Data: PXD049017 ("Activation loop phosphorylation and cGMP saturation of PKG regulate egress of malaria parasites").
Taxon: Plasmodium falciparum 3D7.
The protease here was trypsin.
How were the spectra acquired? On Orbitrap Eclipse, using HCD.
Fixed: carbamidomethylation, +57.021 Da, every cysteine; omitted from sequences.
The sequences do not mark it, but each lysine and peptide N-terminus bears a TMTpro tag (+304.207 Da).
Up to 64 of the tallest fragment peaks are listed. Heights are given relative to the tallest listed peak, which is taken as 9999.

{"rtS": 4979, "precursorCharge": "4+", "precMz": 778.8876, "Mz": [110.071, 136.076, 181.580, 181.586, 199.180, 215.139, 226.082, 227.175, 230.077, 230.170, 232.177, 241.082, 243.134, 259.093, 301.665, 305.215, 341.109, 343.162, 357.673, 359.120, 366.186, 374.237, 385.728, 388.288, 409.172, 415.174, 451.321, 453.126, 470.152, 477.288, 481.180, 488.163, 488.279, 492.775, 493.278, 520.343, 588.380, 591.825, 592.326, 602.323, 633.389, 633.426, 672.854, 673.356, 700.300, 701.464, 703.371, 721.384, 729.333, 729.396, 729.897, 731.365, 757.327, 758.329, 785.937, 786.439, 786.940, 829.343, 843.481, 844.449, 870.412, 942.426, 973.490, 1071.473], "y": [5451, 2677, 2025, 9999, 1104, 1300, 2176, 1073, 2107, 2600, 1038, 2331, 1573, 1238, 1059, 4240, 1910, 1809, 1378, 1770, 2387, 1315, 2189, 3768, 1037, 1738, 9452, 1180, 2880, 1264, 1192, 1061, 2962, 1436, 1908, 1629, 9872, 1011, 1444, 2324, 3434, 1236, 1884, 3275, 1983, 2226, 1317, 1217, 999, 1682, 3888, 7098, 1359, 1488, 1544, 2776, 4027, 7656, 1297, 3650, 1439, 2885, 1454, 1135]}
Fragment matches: 451.32 is y1, 588.38 is y2, 701.46 is y3, 672.85 is y8++, 729.40 is y9++, 785.94 is y10++, 700.30 is b3, 829.34 is b4, 942.43 is b5, 1071.47 is b6, 488.28 is b2-H3PO4, 602.32 is b3-H3PO4, 731.37 is b4-H3PO4, 844.45 is b5-H3PO4, 973.49 is b6-H3PO4, 199.18 is internal-II-CO, 215.14 is internal-EI-CO, 227.18 is internal-II, 230.08 is internal-ND, 241.08 is internal-EE-H2O, 243.13 is internal-EI, 259.09 is internal-EE, 341.11 is internal-END-H2O, 343.16 is internal-NDI, 359.12 is internal-END, 481.18 is internal-NDNH, 488.16 is internal-EEND, 110.07 is H immonium, 136.08 is Y immonium, 305.22 is cleaved tag, 786.44 is y10++ isotope, 786.94 is y10++ 2nd isotope
Peptide call: S(ph)NNEIEENDIILYNDNHIHK
Estimated probability: 0.99
PTMs: phosphorylation on S1
Elemental formula: C119[13C]14H209N32[15N]4O47P
Theoretical neutral mass: 3111.5160 Da
Mass error: +1.7 ppm
Intensity explained: 59%
Backbone bonds with an ion: 10 of 19
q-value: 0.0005
Protein: Intron-binding protein aquarius, putative (PF3D7_1352700, Q8IDH3)
Taxon: Plasmodium falciparum